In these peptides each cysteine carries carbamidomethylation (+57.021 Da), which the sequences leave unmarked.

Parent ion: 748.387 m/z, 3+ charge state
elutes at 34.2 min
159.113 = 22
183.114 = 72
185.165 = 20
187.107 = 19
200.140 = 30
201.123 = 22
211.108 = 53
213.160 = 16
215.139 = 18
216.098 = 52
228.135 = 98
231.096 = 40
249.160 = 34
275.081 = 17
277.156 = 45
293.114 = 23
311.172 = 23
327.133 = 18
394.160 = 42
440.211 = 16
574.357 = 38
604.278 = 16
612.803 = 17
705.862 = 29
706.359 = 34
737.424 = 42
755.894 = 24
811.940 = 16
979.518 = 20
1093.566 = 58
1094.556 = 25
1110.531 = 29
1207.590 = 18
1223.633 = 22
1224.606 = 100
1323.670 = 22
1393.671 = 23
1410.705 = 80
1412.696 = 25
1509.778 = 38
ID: LNTEYLVSVMNNQYGELKK
How sure: 0.99
Alternative assignments: n/a
Explained intensity: 79%; Bond coverage: 10 of 18; Stretches of unproven order: L1-N2, T3-Y5, N12-Q13, G15-K19
Peaks accounted for: [(159.11, "VS-CO internal"), (185.17, "LV-CO internal"), (187.11, "VS internal"), (200.14, "a_2"), (211.11, "b_2-NH3"), (213.16, "LV internal"), (216.10, "NT internal"), (228.14, "b_2"), (231.10, "TE internal"), (249.16, "YL-CO internal"), (277.16, "YL internal"), (293.11, "EY internal"), (311.17, "b_3-H2O"), (394.16, "TEY internal"), (440.21, "b_4-H2O"), (574.36, "y_5"), (612.80, "y_10(2+)"), (705.86, "y_12(2+)"), (706.36, "y_12(2+) iso1"), (737.42, "y_6"), (811.94, "y_14(2+)"), (979.52, "y_8"), (1093.57, "y_9"), (1207.59, "y_10-NH3"), (1224.61, "y_10"), (1323.67, "y_11"), (1393.67, "y_12-NH3"), (1410.71, "y_12"), (1509.78, "y_13")]

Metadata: Recorded for this sample: organism: Plasmodium falciparum; strain: NF54; extract: streptavidin pull-down of biotinylated proteins; method: nanoLC-MS/MS Orbitrap Exploris 480 DDA positive mode. Enzymatic digestion was performed using trypsin. Fragmentation technique: HCD.